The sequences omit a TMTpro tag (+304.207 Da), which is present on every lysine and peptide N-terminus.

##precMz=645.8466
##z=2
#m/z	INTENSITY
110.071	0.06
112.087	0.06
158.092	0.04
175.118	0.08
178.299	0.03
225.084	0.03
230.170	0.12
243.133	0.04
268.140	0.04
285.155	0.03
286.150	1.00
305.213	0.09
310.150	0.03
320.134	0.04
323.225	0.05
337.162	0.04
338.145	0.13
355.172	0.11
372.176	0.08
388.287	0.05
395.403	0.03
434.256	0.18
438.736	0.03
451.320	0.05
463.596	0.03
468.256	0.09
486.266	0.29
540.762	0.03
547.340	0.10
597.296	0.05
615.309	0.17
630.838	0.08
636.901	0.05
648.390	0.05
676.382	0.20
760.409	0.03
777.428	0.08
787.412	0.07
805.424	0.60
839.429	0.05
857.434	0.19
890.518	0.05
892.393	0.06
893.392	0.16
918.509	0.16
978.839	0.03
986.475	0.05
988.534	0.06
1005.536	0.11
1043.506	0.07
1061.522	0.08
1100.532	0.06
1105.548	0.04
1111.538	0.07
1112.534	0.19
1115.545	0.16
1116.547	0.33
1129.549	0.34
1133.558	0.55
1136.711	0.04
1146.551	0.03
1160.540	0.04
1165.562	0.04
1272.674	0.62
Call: ELEEISE[Dehydrated]R, low, 45% / ELEELSE[Dehydrated]R, low, 45%
Observed mass: 1289.679 Da
Labelled peaks for the first candidate: 112.087 imm(R-NH3), 158.092 y(1)-NH3, 175.118 y(1), 243.133 internal LE, 268.140 y(2)-H2O, 286.150 y(2), 305.213 tag ion, 355.172 y(3)-H2O, 372.176 internal LEE, 434.256 b(1), 468.256 y(4)-H2O, 486.266 y(4), 547.340 b(2), 597.296 y(5)-H2O, 615.309 y(5), 648.390 a(3), 676.382 b(3), 777.428 a(4), 787.412 b(4)-H2O, 805.424 b(4), 839.429 y(7)-H2O, 857.434 y(7), 890.518 a(5), 918.509 b(5), 1005.536 b(6)

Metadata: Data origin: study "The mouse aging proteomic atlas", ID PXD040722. Sample organism: Mus musculus. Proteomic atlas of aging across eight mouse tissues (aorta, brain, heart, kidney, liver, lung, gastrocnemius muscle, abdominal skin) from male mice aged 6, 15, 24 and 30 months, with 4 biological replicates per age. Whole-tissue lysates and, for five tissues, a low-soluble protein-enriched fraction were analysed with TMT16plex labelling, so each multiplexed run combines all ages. Sample details: strain: C57BL/6J; genotype: wild type; mixed in run: ages 6, 15, 24 and 30 months. Proteins were proteolysed with trypsin. Instrument of acquisition: Orbitrap Fusion Lumos.